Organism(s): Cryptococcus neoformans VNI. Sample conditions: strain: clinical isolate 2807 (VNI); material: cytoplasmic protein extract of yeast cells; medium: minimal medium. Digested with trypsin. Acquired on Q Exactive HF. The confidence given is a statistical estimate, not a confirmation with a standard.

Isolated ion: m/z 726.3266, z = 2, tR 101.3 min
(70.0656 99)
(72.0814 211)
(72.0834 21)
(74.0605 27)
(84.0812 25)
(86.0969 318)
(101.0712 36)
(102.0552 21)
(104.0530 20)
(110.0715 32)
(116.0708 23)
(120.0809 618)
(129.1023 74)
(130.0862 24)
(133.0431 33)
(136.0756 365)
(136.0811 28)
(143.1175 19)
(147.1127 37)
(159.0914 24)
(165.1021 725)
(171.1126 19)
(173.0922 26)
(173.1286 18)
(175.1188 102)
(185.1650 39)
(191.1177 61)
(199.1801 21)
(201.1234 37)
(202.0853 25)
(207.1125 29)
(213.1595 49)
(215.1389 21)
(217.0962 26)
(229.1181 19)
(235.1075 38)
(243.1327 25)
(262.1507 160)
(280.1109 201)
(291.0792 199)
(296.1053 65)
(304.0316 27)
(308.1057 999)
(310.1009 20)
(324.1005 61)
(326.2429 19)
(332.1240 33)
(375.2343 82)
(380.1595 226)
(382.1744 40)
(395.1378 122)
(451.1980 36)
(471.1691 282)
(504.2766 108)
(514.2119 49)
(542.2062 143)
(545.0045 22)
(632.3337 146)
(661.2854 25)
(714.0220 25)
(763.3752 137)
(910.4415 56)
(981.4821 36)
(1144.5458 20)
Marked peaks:
86.10 imm. L/I
101.07 imm. Q
102.06 imm. E
104.05 imm. M
120.08 imm. F
133.04 imm. C(cam)
136.08 imm. Y
173.13 LS-CO internal
175.12 y1
201.12 LS internal
207.11 YA-CO internal
215.14 EL-CO internal
235.11 YA internal
243.13 EL internal
262.15 y2
280.11 a2
296.11 C(cam)Y-CO internal
308.11 b2
324.10 C(cam)Y internal
375.23 y3
382.17 YAF internal
395.14 C(cam)YA internal
471.17 b3
504.28 y4
514.21 a4
542.21 b4
632.33 y5
763.38 y6
910.44 y7
981.48 y8
1144.55 y9
Shortlist:
* FC(cam)YAFMQELSR (confidence 99%)
Modifications: carbamidomethylation on C2
Precursor error: +0.9 ppm
Intensity explained: 66%
Bond coverage: 9 of 10
Observed mass: 1450.639 Da
Order taken from the database: F1-C2